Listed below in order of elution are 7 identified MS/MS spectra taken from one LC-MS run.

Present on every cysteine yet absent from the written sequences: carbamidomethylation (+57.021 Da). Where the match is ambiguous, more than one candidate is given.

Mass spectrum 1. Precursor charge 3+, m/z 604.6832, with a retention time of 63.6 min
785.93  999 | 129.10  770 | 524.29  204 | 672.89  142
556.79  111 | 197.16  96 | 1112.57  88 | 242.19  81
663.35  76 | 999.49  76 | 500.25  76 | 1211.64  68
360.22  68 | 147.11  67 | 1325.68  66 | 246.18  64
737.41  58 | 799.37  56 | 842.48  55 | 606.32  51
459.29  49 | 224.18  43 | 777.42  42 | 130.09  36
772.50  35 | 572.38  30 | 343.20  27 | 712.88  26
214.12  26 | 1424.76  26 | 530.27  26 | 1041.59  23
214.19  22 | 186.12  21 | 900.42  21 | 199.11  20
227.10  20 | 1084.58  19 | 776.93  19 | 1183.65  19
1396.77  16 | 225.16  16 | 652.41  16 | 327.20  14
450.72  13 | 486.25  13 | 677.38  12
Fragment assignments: 129.10 = y1-H2O | 130.09 = y1-NH3 | 147.11 = y1 | 186.12 = int VN-CO | 199.11 = int PE-CO | 214.12 = int VN | 214.19 = a2 | 224.18 = b2-H2O | 225.16 = b2-NH3 | 227.10 = int PE | 242.19 = b2 | 246.18 = y2 | 327.20 = int IVN | 343.20 = y3-NH3 | 360.22 = y3 | 459.29 = y4 | 524.29 = y14^3 | 530.27 = int PEFR | 572.38 = y5 | 672.89 = y12^2 | 677.38 = b12^2 | 737.41 = y13^2 | 772.50 = y7 | 776.93 = y14-H2O^2 | 777.42 = y14-NH3^2 | 785.93 = y14^2 | 842.48 = y15^2 | 1041.59 = y10
Rank 1: KIPEFRPGDTVIVNVK
Conf.: 99%
Formula: C83H138N22O23
Precursor mass error: -1.5 ppm
Observed mass: 1811.028 Da

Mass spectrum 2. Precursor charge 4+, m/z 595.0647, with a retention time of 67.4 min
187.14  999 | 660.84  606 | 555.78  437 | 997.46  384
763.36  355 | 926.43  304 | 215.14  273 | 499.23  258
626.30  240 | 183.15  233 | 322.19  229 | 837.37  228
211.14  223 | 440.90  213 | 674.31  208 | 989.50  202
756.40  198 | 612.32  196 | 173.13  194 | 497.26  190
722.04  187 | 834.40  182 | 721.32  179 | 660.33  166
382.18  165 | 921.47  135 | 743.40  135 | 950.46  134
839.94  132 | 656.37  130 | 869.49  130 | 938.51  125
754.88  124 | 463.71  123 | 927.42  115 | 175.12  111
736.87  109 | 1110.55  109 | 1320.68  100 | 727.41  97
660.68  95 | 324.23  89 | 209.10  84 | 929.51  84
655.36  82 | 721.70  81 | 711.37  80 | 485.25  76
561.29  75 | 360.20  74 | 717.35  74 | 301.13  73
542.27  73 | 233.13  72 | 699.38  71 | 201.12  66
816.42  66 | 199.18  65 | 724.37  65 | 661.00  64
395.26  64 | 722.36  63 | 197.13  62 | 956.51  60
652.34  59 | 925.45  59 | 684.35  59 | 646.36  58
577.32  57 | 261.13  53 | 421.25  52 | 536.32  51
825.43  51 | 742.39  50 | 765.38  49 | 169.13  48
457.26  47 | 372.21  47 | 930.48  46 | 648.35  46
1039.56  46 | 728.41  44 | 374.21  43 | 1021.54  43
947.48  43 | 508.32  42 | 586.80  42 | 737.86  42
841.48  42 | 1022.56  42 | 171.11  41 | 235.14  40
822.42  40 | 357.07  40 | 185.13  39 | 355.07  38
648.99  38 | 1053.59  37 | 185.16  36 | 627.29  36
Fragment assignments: 171.11 = int GI | 173.13 = int IS-CO | 175.12 = y1 | 183.15 = int PL-CO | 185.13 = int LA | 187.14 = a2 | 197.13 = b2-H2O | 201.12 = int IS | 209.10 = int AH | 211.14 = int PL | 215.14 = b2 | 301.13 = int HY | 322.19 = int LAH | 324.23 = int PLI | 360.20 = y3 | 382.18 = y6^2 | 395.26 = int PLIA | 440.90 = y11^3 | 463.71 = y7^2 | 485.25 = int LAHY | 497.26 = y4 | 499.23 = y8^2 | 508.32 = a5 | 536.32 = b5 | 555.78 = y9^2 | 612.32 = y10^2 | 626.30 = y5 | 652.34 = y11-NH3^2 | 660.33 = y17^3 | 660.84 = y11^2 | 699.38 = b6 | 711.37 = y12^2 | 721.70 = y19^3 | 722.04 = y19^3 M+1 | 728.41 = a7 | 754.88 = y13^2 | 756.40 = b7 | 763.36 = y6 | 839.94 = y15^2 | 869.49 = b8 | 921.47 = y16^2 | 926.43 = y7 | 938.51 = b9-H2O | 956.51 = b9 | 997.46 = y8 | 1039.56 = b10-H2O | 1110.55 = y9 | 1320.68 = y11
Rank 1: TLLAHYGISTPLIAYHEHNAR
Conf.: 99%
Formula: C108H165N31O30
Precursor mass error: -1.8 ppm
Observed mass: 2376.230 Da

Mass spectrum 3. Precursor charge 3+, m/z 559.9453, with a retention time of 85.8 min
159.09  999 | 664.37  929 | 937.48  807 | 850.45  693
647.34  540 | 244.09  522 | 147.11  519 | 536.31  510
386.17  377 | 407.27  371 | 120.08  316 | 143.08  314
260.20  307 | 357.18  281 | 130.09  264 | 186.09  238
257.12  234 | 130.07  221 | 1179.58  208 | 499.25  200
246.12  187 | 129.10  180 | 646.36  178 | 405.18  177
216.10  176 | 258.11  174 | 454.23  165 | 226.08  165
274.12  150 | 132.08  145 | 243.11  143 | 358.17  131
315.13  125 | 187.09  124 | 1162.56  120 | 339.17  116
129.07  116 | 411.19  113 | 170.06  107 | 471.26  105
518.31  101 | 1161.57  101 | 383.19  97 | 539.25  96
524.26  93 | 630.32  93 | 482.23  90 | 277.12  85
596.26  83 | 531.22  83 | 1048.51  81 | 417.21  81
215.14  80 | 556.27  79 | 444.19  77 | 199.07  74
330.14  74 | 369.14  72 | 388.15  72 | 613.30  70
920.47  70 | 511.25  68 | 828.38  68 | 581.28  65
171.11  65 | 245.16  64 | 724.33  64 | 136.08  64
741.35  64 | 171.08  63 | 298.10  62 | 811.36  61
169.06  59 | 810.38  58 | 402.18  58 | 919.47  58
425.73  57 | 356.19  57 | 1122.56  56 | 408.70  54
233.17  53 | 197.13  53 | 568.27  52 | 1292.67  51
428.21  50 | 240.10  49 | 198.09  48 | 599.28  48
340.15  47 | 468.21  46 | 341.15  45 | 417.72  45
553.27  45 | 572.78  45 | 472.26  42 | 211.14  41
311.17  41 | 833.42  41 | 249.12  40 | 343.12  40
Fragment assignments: 120.08 = immonium F | 129.10 = y1-H2O | 130.09 = y1-NH3 | 143.08 = b2 | 147.11 = y1 | 159.09 = immonium W | 171.11 = int LG | 186.09 = int AN | 198.09 = int QS-H2O | 216.10 = int QS | 226.08 = int NE-H2O | 240.10 = b3-NH3 | 243.11 = int GGQ | 244.09 = int NE | 246.12 = int SW-CO | 249.12 = int EF-CO | 257.12 = b3 | 258.11 = int QE | 260.20 = y2 | 274.12 = int SW | 277.12 = int EF | 315.13 = int ANE | 330.14 = int GGQS | 339.17 = int NEL-H2O | 356.19 = int LGGQ | 357.18 = int NEL | 358.17 = a4 | 369.14 = b4-NH3 | 386.17 = b4 | 402.18 = int QSW | 405.18 = int QEF | 407.27 = y3 | 417.21 = y6-NH3^2 | 425.73 = y6^2 | 428.21 = int ANEL | 444.19 = int WQE | 482.23 = b5-NH3 | 499.25 = b5 | 524.26 = y8-H2O^2 | 531.22 = int SWQE | 536.31 = y4 | 539.25 = b6-NH3 | 553.27 = y9-NH3^2 | 556.27 = b6 | 581.28 = y10-H2O^2 | 596.26 = b7-NH3 | 613.30 = b7 | 646.36 = y5-H2O | 647.34 = y5-NH3 | 664.37 = y5 | 724.33 = b8-NH3 | 741.35 = b8 | 810.38 = b9-H2O | 811.36 = b9-NH3 | 828.38 = b9 | 833.42 = y6-NH3 | 850.45 = y6 | 919.47 = y7-H2O | 937.48 = y7 | 1048.51 = y8-NH3 | 1122.56 = y9 | 1161.57 = y10-H2O | 1179.58 = y10 | 1292.67 = y11
Rank 1: AANELGGQSWQEFLK
Conf.: 99%
Formula: C75H112N20O24
Precursor mass error: -1.1 ppm
Observed mass: 1676.814 Da

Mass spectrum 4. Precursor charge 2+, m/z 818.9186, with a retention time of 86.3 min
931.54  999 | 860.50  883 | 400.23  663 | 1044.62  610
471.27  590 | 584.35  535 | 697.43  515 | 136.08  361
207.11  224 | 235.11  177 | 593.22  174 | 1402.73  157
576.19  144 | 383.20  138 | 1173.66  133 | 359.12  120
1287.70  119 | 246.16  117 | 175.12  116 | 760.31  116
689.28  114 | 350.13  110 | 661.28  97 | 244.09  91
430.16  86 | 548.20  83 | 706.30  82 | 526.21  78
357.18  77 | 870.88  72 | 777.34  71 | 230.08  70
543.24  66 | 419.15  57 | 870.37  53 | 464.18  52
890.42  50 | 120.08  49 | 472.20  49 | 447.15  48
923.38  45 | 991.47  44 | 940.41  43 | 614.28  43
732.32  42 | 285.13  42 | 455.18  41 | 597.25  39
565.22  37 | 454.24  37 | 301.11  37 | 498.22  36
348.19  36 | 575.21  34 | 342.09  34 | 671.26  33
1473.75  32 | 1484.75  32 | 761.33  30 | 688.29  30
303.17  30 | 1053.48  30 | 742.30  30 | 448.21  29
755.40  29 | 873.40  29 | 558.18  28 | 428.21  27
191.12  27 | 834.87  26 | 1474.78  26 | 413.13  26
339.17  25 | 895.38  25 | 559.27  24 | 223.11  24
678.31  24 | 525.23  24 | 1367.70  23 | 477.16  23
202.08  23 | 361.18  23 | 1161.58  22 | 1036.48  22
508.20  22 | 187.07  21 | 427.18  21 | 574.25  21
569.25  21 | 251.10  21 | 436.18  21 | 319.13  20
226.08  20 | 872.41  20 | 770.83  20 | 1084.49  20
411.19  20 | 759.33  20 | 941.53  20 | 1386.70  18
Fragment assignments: 136.08 = immonium Y | 175.12 = y1 | 187.07 = int AD | 202.08 = int DN-CO | 207.11 = a2 | 226.08 = int NE-H2O | 230.08 = int DN | 235.11 = b2 | 244.09 = int NE | 301.11 = int ADN | 339.17 = int NEL-H2O | 348.19 = int LAY | 350.13 = b3 | 357.18 = int NEL | 359.12 = int DNE | 383.20 = y3-NH3 | 400.23 = y3 | 428.21 = int NELA | 430.16 = int ADNE | 436.18 = a4 | 447.15 = b4-NH3 | 454.24 = y4-NH3 | 464.18 = b4 | 471.27 = y4 | 472.20 = int DNEL | 565.22 = a5 | 575.21 = b5-H2O | 576.19 = b5-NH3 | 584.35 = y5 | 593.22 = b5 | 678.31 = a6 | 688.29 = b6-H2O | 689.28 = b6-NH3 | 697.43 = y6 | 706.30 = b6 | 759.33 = b7-H2O | 760.31 = b7-NH3 | 777.34 = b7 | 860.50 = y7 | 923.38 = b8-NH3 | 931.54 = y8 | 940.41 = b8 | 1044.62 = y9 | 1053.48 = b9 | 1173.66 = y10 | 1287.70 = y11 | 1402.73 = y12
Rank 1: YADNELAYILAPQR
Conf.: 99%
Formula: C74H113N19O23
Precursor mass error: -1.8 ppm
Observed mass: 1635.823 Da

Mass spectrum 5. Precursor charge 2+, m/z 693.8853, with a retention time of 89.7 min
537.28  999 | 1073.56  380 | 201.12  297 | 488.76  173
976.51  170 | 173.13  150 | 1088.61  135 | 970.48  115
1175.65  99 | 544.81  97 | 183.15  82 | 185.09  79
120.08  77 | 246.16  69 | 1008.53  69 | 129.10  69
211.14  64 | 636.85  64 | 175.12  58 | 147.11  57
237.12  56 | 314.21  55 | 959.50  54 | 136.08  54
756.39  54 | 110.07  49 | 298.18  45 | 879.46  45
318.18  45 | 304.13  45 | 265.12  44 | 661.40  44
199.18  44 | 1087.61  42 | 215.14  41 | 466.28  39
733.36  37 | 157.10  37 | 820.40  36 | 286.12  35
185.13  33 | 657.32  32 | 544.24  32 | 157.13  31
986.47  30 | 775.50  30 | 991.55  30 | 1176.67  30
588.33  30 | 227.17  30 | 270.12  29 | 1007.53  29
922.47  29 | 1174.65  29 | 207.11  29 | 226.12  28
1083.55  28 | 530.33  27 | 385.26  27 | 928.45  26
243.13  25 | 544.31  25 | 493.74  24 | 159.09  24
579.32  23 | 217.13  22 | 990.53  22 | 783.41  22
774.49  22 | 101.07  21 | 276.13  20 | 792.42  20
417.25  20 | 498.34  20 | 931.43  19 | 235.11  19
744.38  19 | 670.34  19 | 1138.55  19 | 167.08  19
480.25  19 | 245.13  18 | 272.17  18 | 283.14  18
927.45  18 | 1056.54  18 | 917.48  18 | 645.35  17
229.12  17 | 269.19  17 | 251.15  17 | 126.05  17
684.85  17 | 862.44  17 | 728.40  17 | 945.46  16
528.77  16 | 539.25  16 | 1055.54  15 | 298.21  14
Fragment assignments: 120.08 = immonium F | 129.10 = y1-H2O | 147.11 = y1 | 157.10 = int VG | 167.08 = int PS-H2O | 173.13 = a2 | 183.15 = int IP-CO | 185.09 = int PS | 199.18 = int LI-CO | 201.12 = b2 | 207.11 = int SF-CO | 211.14 = int IP | 227.17 = int LI | 229.12 = int DI | 235.11 = int SF | 314.21 = b3 | 318.18 = y3 | 417.25 = y4 | 480.25 = y9-NH3^2 | 488.76 = y9^2 | 528.77 = y10-NH3^2 | 530.33 = y5 | 537.28 = y10^2 | 544.24 = int PPSFD | 645.35 = y6 | 657.32 = int PPSFDI | 792.42 = y7 | 862.44 = y8-NH3 | 879.46 = y8 | 976.51 = y9 | 1056.54 = y10-NH3 | 1073.56 = y10
Rank 1: SLIPPSFDIVGNK
Conf.: 99%
Formula: C64H103N15O19
Precursor mass error: +0.4 ppm
Observed mass: 1385.756 Da

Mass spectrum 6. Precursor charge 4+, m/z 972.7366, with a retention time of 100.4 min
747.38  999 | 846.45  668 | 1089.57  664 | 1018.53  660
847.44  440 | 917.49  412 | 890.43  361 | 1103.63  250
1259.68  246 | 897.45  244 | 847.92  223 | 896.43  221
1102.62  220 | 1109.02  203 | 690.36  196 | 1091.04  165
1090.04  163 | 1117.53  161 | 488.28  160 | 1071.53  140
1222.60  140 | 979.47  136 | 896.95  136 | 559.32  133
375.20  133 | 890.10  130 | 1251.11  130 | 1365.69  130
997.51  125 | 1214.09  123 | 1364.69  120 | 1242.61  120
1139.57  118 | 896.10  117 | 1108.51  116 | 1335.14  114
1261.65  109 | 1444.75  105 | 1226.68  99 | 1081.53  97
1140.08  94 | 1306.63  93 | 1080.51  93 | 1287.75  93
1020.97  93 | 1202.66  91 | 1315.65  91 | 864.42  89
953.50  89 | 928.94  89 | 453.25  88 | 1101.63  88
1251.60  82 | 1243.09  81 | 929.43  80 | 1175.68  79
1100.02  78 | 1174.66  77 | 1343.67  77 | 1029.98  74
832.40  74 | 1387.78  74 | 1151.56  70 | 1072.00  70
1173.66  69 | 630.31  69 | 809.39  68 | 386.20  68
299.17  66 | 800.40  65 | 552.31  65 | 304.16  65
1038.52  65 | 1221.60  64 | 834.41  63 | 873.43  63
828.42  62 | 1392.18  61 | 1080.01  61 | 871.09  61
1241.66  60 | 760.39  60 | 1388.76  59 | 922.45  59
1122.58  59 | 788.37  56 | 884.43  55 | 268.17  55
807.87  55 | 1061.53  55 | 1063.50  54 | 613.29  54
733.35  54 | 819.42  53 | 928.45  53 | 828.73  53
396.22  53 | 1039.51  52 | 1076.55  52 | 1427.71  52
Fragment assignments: 268.17 = int GPL | 299.17 = b3 | 304.16 = y2 | 375.20 = y3 | 386.20 = b4 | 396.22 = int PLGQ | 453.25 = int PLGQG | 488.28 = y4 | 559.32 = y5 | 690.36 = y6 | 747.38 = y7 | 807.87 = b17-NH3^2 | 832.40 = b9-NH3 | 834.41 = b26^3 | 846.45 = y8 | 864.42 = b18-NH3^2 | 896.10 = b28^3 | 896.43 = b28^3 M+1 | 917.49 = y9 | 928.94 = b19-NH3^2 | 1018.53 = y10 | 1029.98 = b21-NH3^2 | 1080.01 = b22-H2O^2 | 1080.51 = b22-NH3^2 | 1089.57 = y11 | 1108.51 = b23-H2O^2 | 1109.02 = b23-NH3^2 | 1117.53 = b23^2 | 1202.66 = y12 | 1214.09 = b25-NH3^2 | 1222.60 = b25^2 | 1241.66 = y13-H2O | 1251.11 = b26^2 | 1259.68 = y13 | 1306.63 = b27-NH3^2 | 1335.14 = b28-NH3^2 | 1444.75 = y15
Rank 1: QLGSPTAGHPEYGHAAGIETTTGPLGQGLATAVGMAIAER
Conf.: 90%
Formula: C167H267N49O56S
Precursor mass error: -2.5 ppm
Observed mass: 3886.917 Da

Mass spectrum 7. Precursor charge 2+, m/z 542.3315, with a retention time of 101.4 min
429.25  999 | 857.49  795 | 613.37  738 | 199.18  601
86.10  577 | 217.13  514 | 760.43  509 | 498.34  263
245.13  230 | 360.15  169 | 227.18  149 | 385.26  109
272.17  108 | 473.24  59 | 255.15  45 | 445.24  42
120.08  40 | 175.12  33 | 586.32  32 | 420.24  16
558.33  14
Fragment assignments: 86.10 = immonium L/I | 120.08 = immonium F | 175.12 = y1 | 199.18 = a2 | 217.13 = int PF-CO | 227.18 = b2 | 245.13 = int PF | 255.15 = y2-NH3 | 272.17 = y2 | 360.15 = int PFD | 385.26 = y3 | 420.24 = y7-H2O^2 | 429.25 = y7^2 | 473.24 = int IPFD | 498.34 = y4 | 586.32 = b5 | 613.37 = y5 | 760.43 = y6 | 857.49 = y7
Rank 1: LIPFDILPR
Conf.: 99%
Formula: C53H86N12O12
Precursor mass error: -0.3 ppm
Observed mass: 1082.648 Da

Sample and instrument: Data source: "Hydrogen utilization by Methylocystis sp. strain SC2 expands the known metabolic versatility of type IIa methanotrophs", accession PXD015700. The sample was obtained from Methylocystis hydrogenophila. Conditions of this sample: strain: SC2; material: cells. Digestion enzyme: trypsin. Instrument: Q Exactive.